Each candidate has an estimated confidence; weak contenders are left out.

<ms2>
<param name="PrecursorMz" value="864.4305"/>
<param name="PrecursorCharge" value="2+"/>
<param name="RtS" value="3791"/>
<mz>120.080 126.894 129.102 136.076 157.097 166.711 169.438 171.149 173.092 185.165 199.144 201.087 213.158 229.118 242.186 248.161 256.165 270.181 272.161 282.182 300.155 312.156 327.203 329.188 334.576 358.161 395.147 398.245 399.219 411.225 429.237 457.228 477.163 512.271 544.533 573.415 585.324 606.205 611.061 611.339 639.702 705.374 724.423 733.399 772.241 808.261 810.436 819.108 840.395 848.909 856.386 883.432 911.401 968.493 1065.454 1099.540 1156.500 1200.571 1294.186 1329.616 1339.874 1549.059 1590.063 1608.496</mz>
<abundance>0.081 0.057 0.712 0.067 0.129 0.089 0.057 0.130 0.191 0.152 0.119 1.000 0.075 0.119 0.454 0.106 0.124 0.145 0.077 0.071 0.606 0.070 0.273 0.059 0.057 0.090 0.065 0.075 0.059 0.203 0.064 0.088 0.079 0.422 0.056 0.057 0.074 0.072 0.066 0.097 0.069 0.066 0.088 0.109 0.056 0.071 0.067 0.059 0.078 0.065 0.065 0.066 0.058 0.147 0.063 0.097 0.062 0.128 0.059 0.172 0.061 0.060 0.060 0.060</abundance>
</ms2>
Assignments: [(248.161, "y2 +TK"), (411.225, "y3 +Y"), (512.271, "y4 +T"), (611.339, "y5 +V"), (724.423, "y6 +L"), (968.493, "y8 +ED"), (1099.540, "y9 +M"), (1200.571, "y10 +T"), (1329.616, "y11 +E"), (201.087, "b2 +AE"), (300.155, "b3 +V"), (399.219, "b4 +V"), (129.102, "y1-H2O"), (173.092, "a2"), (272.161, "a3"), (171.149, "internal VV-CO"), (185.165, "internal LV-CO"), (199.144, "internal VV"), (213.158, "internal LV"), (229.118, "internal EV"), (358.161, "internal EDL"), (429.237, "internal VVET"), (457.228, "internal EVVE"), (477.163, "internal TMED"), (136.076, "Y immonium")]
Rank 1: AEVVETMEDLVTYTK - 0.99
Calculated mass: 1726.8335 Da
Protein match: Vinculin (VCL, P18206)
Taxon: Homo sapiens
Measured neutral mass: 1726.846 Da
Residues whose order the peaks leave open: A1-E2, E8-D9, T14-K15

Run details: The biological material was derived from Homo sapiens. Sample conditions: clinical group: histologically normal; time: adult; material: lung; extract: basic reversed-phase peptide fractionation; method: basic reversed-phase fractionation, LTQ Orbitrap Velos; fraction: 03. Frag. method: HCD.